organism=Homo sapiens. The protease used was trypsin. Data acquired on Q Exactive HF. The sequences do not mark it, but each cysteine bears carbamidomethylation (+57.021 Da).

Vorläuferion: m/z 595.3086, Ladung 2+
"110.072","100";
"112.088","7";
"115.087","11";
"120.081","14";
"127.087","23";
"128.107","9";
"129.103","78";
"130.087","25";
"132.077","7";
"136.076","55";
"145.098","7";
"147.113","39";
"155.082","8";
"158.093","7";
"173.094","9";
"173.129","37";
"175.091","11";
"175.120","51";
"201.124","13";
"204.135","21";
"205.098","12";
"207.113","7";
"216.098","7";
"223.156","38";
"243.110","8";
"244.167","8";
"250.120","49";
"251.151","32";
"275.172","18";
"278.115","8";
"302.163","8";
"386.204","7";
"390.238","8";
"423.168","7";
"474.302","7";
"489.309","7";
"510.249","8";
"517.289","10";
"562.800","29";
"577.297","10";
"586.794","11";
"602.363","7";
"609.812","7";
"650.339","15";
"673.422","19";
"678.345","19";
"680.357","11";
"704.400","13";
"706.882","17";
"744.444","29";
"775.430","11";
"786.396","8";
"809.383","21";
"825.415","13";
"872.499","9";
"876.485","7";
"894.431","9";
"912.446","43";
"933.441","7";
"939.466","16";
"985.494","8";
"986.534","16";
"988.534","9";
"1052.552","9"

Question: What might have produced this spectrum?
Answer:
#1 HLCVYLEAGK (confident, 99%)

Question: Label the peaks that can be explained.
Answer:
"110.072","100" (immonium H);
"112.088","7" (?);
"115.087","11" (?);
"120.081","14" (?);
"127.087","23" (?);
"128.107","9" (?);
"129.103","78" (y1-H2O);
"130.087","25" (y1-NH3);
"132.077","7" (?);
"136.076","55" (immonium Y);
"145.098","7" (?);
"147.113","39" (y1);
"155.082","8" (?);
"158.093","7" (?);
"173.094","9" (?);
"173.129","37" (?);
"175.091","11" (?);
"175.120","51" (?);
"201.124","13" (?);
"204.135","21" (y2);
"205.098","12" (?);
"207.113","7" (?);
"216.098","7" (?);
"223.156","38" (a2);
"243.110","8" (?);
"244.167","8" (?);
"250.120","49" (?);
"251.151","32" (b2);
"275.172","18" (y3);
"278.115","8" (?);
"302.163","8" (?);
"386.204","7" (y4-H2O);
"390.238","8" (?);
"423.168","7" (int. CVY);
"474.302","7" (?);
"489.309","7" (?);
"510.249","8" (b4);
"517.289","10" (y5);
"562.800","29" (?);
"577.297","10" (?);
"586.794","11" (prec-NH3^2);
"602.363","7" (?);
"609.812","7" (?);
"650.339","15" (?);
"673.422","19" (?);
"678.345","19" (?);
"680.357","11" (y6);
"704.400","13" (?);
"706.882","17" (?);
"744.444","29" (?);
"775.430","11" (?);
"786.396","8" (b6);
"809.383","21" (?);
"825.415","13" (?);
"872.499","9" (?);
"876.485","7" (?);
"894.431","9" (?);
"912.446","43" (?);
"933.441","7" (?);
"939.466","16" (y8);
"985.494","8" (?);
"986.534","16" (?);
"988.534","9" (?);
"1052.552","9" (y9)